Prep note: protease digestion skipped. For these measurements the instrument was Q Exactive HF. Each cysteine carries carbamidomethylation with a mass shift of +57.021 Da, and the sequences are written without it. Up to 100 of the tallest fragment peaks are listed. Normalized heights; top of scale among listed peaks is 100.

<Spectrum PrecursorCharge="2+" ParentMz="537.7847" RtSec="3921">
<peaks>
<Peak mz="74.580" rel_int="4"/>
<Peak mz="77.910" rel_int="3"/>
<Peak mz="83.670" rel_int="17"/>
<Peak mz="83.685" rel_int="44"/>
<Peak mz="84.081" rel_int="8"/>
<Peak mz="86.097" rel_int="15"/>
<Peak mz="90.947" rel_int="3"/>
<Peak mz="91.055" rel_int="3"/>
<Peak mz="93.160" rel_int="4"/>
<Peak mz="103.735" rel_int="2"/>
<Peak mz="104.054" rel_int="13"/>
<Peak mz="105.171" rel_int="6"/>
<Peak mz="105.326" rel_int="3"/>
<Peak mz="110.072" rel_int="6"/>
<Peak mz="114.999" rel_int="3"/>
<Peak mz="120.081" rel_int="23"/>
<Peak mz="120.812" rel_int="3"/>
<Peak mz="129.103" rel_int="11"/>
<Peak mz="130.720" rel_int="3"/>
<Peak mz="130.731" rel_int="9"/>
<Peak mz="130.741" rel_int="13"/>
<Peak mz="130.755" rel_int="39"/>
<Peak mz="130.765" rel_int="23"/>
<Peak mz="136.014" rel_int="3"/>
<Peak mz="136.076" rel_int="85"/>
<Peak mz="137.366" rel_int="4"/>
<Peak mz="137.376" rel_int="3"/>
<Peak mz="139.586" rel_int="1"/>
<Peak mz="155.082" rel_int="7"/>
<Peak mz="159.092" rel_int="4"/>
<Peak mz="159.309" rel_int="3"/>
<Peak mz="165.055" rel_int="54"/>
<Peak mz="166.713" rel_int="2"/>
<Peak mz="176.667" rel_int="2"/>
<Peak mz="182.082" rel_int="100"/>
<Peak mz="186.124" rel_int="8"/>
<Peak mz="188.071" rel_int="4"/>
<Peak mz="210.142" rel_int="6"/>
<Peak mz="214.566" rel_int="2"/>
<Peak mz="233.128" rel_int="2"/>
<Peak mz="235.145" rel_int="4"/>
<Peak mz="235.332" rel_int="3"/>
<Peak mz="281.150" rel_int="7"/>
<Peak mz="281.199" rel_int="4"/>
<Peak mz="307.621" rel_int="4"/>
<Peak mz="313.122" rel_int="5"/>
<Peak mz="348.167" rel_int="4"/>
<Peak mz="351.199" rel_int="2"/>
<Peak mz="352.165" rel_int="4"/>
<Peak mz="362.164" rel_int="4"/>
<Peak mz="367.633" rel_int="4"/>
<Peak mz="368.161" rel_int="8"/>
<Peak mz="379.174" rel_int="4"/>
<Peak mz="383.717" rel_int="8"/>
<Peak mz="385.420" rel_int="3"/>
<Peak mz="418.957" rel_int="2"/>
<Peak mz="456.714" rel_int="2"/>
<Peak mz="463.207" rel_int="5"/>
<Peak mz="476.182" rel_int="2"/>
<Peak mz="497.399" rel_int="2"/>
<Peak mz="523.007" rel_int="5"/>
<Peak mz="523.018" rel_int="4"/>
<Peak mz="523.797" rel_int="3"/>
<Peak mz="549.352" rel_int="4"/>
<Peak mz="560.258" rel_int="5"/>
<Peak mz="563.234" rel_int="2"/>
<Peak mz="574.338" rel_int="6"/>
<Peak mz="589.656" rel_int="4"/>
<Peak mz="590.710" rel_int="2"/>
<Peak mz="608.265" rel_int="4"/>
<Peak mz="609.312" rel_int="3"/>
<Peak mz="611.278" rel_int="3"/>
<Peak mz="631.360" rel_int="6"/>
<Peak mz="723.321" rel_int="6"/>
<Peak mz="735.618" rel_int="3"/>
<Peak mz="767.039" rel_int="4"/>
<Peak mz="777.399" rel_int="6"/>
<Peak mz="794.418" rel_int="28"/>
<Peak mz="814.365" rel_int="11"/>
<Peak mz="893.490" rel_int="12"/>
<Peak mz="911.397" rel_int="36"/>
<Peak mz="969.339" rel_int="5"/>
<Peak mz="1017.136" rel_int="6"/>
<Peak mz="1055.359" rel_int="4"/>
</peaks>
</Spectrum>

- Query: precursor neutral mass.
  1073.555 Da, calculated as (m/z − 1.00728) × 2.

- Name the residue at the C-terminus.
  Y (tyrosine).

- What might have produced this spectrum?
  GKIQFGYVY
Chance of being right: 0.99

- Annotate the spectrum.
  182.08 (y1); 281.15 (y2); 186.12 (b2); 574.34 (b5); 631.36 (b6); 794.42 (b7); 893.49 (b8); 281.20 (b3-H2O); 777.40 (b7-NH3); 368.16 (internal-FGY); 84.08 (K-NH3 immonium); 86.10 (L/I immonium); 120.08 (F immonium); 136.08 (Y immonium)

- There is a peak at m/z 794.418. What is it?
  m/z 794.418 corresponds to b7, i.e. the first 7 residues (GKIQFGY), charge 1+.

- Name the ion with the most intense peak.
  The ion y1 gives the peak at m/z 182.082; it corresponds to the last residue (Y), charge 1+.